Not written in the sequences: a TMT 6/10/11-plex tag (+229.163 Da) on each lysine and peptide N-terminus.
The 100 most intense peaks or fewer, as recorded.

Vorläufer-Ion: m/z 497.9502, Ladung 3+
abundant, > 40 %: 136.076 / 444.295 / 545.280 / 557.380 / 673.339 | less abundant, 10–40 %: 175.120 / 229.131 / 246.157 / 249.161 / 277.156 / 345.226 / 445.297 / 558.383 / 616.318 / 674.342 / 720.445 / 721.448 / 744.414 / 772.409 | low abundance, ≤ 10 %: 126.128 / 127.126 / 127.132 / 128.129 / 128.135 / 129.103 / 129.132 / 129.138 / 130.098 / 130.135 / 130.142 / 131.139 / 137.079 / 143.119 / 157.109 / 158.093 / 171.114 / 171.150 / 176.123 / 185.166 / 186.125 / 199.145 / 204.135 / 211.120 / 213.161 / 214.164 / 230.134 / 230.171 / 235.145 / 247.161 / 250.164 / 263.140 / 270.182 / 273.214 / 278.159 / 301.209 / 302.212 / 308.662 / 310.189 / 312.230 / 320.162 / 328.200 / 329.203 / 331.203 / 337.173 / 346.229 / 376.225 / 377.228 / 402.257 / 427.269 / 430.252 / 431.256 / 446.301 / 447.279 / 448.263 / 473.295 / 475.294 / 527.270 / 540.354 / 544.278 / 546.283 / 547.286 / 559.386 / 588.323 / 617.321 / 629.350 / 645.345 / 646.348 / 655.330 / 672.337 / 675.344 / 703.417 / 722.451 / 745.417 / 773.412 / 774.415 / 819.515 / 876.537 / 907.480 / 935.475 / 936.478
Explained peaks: {"126.128": "reporter ion", "127.126": "reporter ion", "127.132": "reporter ion", "128.129": "reporter ion", "128.135": "reporter ion", "129.132": "reporter ion", "129.138": "reporter ion", "130.135": "reporter ion", "130.142": "reporter ion", "131.139": "reporter ion", "136.076": "imm(Y)", "137.079": "imm(Y) isotope", "143.119": "internal-VA-CO", "157.109": "y1-H2O", "158.093": "y1-NH3", "171.114": "internal-VA", "171.150": "internal-VV-CO", "175.120": "y1", "176.123": "y1 isotope", "185.166": "internal-LV-CO", "199.145": "internal-VV", "213.161": "internal-LV", "214.164": "internal-LV isotope", "229.131": "y2-NH3", "230.134": "y2-NH3 isotope", "230.171": "tag ion", "235.145": "internal-VY-CO", "246.157": "y2", "247.161": "y2 isotope", "249.161": "internal-YL-CO", "250.164": "internal-YL-CO isotope", "263.140": "internal-VY", "270.182": "internal-VVA", "273.214": "a1", "277.156": "internal-YL", "278.159": "internal-YL isotope", "301.209": "b1", "302.212": "b1 isotope", "312.230": "internal-LVV", "320.162": "internal-GVY", "328.200": "y3-NH3", "329.203": "y3-NH3 isotope", "345.226": "y3", "346.229": "y3 isotope", "376.225": "internal-VYL", "377.228": "internal-VYL isotope", "402.257": "a2", "427.269": "y4-NH3", "430.252": "b2", "431.256": "b2 isotope", "444.295": "y4", "445.297": "y4 isotope", "446.301": "y4 2nd isotope", "475.294": "internal-VYLV", "527.270": "b3-H2O", "540.354": "y5-NH3", "545.280": "b3", "546.283": "b3 isotope", "547.286": "b3 2nd isotope", "557.380": "y5", "558.383": "y5 isotope", "559.386": "y5 2nd isotope", "588.323": "a4", "616.318": "b4", "617.321": "b4 isotope", "645.345": "a5", "646.348": "a5 isotope", "655.330": "b5-H2O", "673.339": "b5", "674.342": "b5 isotope", "675.344": "b5 2nd isotope", "703.417": "y6-NH3", "720.445": "y6", "721.448": "y6 isotope", "722.451": "y6 2nd isotope", "744.414": "a6", "745.417": "a6 isotope", "772.409": "b6", "773.412": "b6 isotope", "774.415": "b6 2nd isotope", "819.515": "y7", "876.537": "y8", "907.480": "a7", "935.475": "b7", "936.478": "b7 isotope"}
Call: AEDAGVYLVVAR (confident)
Formula: C64[13C]4H111N16[15N]O20; Monoisotopic mass: 1490.8296 Da; Mass error: -0.5 ppm; Share of listed intensity explained: 98%; Bond coverage: 11 of 11; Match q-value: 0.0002; Source protein: Titin (sls, Q9I7U4); Location: 1091-1102; Species: Drosophila melanogaster

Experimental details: Sample: Drosophila melanogaster. Recorded for this sample: run type: fraction series; strain: w1118; material: thorax (skeletal muscle), male; mixed conditions: age 1 week and 8 weeks; fraction: 13. Protease: trypsin. Note that the data were acquired on Orbitrap Fusion with HCD fragmentation.